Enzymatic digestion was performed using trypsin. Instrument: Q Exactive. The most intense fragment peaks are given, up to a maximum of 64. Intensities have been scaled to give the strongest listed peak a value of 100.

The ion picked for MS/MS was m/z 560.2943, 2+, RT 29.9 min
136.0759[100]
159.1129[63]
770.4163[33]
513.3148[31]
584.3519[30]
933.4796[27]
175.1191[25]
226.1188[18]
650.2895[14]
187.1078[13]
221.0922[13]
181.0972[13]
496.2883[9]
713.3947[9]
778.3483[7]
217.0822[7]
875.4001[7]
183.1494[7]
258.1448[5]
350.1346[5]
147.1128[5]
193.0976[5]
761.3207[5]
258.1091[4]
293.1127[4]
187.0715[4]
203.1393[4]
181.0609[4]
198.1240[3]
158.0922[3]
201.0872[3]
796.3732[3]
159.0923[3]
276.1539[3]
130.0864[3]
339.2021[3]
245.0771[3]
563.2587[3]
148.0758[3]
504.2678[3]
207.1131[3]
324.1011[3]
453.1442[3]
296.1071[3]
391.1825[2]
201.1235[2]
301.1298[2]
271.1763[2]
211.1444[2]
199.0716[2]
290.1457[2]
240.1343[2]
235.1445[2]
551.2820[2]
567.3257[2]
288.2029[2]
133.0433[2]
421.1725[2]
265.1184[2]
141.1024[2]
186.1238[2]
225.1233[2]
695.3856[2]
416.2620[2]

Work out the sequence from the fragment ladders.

The precursor has m/z 560.2943 and charge 2+, which gives a neutral mass of 1118.574 Da.

Reading from the C-terminal end, the y series starts at water plus a proton (19.018):
y1 175.1191: +156.1013 = R
y2 288.2029: +113.0838 = L/I
y3 416.2620: +128.0591 = Q
y4 513.3148: +97.0528 = P
y5 584.3519: +71.0371 = A
y6 713.3947: +129.0428 = E
y7 770.4163: +57.0216 = G
y8 933.4796: +163.0633 = Y
How far from the last y ion to MH+? 186.10 = a gap that fits S + V (order open)

So far the sequence reads [186.10]YGEAPQLR, with masses in place of the unread parts. Any L could be I.

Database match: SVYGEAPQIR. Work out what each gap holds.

SV accounts for the 186.10 gap (calc. 186.100).
Its calculated mass is 1118.572 Da, and the precursor gives 1118.574.

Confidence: very strong, 99%
Annotation: 136.0759 (imm(Y)); 159.1129 (a2); 770.4163 (y7); 513.3148 (y4); 584.3519 (y5); 933.4796 (y8); 175.1191 (y1); 226.1188 (internal-PQ); 187.1078 (b2); 221.0922 (internal-YG); 496.2883 (y4-NH3); 713.3947 (y6); 350.1346 (internal-YGE); 193.0976 (internal-YG-CO); 258.1091 (internal-GEA); 187.0715 (internal-GE); 198.1240 (internal-PQ-CO); 158.0922 (y1-NH3); 201.0872 (internal-EA); 339.2021 (internal-PQI); 271.1763 (y2-NH3); 567.3257 (y5-NH3); 288.2029 (y2); 421.1725 (internal-YGEA); 695.3856 (y6-H2O); 416.2620 (y3)